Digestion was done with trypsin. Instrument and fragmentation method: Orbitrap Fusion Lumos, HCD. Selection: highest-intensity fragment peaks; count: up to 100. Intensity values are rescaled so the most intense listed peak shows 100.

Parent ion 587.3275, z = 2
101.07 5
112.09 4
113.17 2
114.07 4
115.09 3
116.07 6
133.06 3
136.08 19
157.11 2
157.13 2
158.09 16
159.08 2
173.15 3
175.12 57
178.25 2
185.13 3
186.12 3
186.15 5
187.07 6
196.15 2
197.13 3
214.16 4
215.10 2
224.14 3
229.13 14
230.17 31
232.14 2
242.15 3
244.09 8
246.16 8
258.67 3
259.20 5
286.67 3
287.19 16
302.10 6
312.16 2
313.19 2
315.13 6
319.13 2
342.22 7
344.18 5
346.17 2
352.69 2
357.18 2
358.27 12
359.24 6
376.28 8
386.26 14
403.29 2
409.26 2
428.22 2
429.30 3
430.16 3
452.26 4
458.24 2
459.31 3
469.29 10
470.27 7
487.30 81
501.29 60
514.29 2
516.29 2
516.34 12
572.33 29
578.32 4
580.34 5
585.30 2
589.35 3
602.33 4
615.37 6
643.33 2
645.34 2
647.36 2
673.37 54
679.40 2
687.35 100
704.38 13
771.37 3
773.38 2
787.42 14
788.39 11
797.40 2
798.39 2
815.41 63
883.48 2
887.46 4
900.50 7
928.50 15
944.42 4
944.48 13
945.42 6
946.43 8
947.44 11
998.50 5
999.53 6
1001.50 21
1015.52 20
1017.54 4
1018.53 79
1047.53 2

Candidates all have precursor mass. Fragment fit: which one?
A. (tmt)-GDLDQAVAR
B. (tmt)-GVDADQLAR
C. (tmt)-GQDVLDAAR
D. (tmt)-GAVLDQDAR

B. Count of matched b and y ions: 6 for A, 16 for B, 6 for C and 6 for D.

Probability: 99%
Peak assignments: 101.07 imm. Q; 112.09 imm. R-NH3; 157.11 y1-H2O; 157.13 internal-LA-CO; 158.09 y1-NH3; 159.08 internal-DA-CO; 175.12 y1; 185.13 internal-LA; 187.07 internal-DA; 214.16 internal-QL-CO; 215.10 internal-VD; 229.13 y2-NH3; 230.17 tag ion; 242.15 internal-QL; 244.09 internal-DQ; 246.16 y2; 259.20 a1; 287.19 b1; 302.10 internal-DAD; 313.19 internal-QLA; 315.13 internal-ADQ; 342.22 y3-NH3; 357.18 internal-DQL; 358.27 a2; 359.24 y3; 386.26 b2; 428.22 internal-ADQL; 430.16 internal-DADQ; 469.29 y4-H2O; 470.27 y4-NH3; 487.30 y4; 501.29 b3; 572.33 b4; 578.32 prec-H2O^2; 585.30 y5-NH3; 602.33 y5; 673.37 y6; 687.35 b5; 771.37 y7-NH3; 787.42 a6; 788.39 y7; 797.40 b6-H2O; 798.39 b6-NH3; 815.41 b6; 887.46 y8; 900.50 a7; 928.50 b7; 999.53 b8